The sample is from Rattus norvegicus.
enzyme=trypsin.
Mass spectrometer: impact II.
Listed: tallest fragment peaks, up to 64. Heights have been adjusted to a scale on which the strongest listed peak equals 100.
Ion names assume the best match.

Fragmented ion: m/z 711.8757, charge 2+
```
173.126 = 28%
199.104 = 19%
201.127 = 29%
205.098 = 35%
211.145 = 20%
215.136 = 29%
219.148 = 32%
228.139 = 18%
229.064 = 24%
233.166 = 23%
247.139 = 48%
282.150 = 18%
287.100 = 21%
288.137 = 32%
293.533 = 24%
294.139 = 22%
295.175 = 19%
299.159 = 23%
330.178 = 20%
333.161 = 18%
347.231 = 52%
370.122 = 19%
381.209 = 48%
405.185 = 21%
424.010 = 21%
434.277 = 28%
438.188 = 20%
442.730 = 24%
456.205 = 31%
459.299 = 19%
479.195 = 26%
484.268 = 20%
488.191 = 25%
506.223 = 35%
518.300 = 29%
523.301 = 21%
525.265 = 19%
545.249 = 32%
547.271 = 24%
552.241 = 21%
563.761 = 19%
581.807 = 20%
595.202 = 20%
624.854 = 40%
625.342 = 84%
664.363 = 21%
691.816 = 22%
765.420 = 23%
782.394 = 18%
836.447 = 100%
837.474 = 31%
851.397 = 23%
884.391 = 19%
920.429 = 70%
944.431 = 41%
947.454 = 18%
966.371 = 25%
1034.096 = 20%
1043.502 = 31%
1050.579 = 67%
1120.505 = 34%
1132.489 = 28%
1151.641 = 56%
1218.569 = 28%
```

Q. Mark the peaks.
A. 347.231 y3; 456.205 b5-H2O; 624.854 y12^2; 664.363 y6; 765.420 y7; 836.447 y8; 1050.579 y10; 1151.641 y11

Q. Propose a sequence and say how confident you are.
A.
- SSPTTIATVMSLSK (confidence 99%)

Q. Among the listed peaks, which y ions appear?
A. y3, y6, y7, y8, y10, y11 and y12.

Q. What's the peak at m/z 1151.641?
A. That's y11 at m/z 1151.641, in other words the last 11 residues (TTIATVMSLSK), charge 1+.